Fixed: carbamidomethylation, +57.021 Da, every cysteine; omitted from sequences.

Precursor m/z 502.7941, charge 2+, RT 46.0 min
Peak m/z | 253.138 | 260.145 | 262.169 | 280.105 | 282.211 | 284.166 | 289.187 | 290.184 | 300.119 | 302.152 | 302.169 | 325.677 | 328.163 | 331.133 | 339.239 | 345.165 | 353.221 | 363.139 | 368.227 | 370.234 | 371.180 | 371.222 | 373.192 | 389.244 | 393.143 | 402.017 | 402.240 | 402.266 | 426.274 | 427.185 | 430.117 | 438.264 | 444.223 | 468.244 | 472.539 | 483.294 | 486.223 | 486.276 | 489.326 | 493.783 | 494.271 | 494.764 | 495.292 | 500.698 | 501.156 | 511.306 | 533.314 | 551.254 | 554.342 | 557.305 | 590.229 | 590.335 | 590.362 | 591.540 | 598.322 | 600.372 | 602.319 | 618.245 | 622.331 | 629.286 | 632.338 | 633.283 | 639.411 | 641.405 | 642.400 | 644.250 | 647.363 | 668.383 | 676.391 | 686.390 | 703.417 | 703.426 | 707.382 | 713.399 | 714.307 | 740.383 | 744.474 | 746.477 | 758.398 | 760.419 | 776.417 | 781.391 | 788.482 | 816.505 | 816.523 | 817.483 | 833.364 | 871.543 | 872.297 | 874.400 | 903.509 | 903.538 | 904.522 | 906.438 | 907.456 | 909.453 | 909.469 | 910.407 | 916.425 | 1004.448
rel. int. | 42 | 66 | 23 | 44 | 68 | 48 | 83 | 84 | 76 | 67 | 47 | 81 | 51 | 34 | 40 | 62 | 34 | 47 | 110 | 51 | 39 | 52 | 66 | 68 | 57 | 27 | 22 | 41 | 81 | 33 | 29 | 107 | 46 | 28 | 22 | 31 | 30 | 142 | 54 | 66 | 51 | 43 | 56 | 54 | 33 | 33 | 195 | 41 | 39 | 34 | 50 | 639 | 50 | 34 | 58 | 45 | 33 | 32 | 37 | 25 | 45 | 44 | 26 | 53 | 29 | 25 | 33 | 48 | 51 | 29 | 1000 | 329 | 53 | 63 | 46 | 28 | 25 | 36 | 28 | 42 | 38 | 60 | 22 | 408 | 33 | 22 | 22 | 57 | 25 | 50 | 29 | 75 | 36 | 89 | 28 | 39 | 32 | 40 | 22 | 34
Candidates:
1) TSLLGMIAAK - 0.99
Formula: C44H81N11O13S | Calculated mass: 1003.5736 Da | Mass error: +0.0 ppm | Bonds covered: 7 of 9 | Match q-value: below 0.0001 | Order taken from the database: A8-K10
What each peak is:
  703.417 y7
  590.335 y6
  816.505 y8
  533.314 y5
  289.187 y3
  903.538 y9
  302.152 LGM internal
  373.192 GMIA internal
  493.783 precursor-H2O^2
  284.166 b3-H2O
  302.169 b3
  402.266 y4
  686.390 y7-NH3

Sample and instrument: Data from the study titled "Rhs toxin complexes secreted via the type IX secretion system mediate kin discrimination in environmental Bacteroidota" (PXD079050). The specimen is from Chryseobacterium nematophagum. Conditions of this sample: material: culture supernatant (secreted proteins); time: overnight culture; extract: TCA precipitation. The proteins underwent trypsin digestion. The spectra were recorded on timsTOF HT.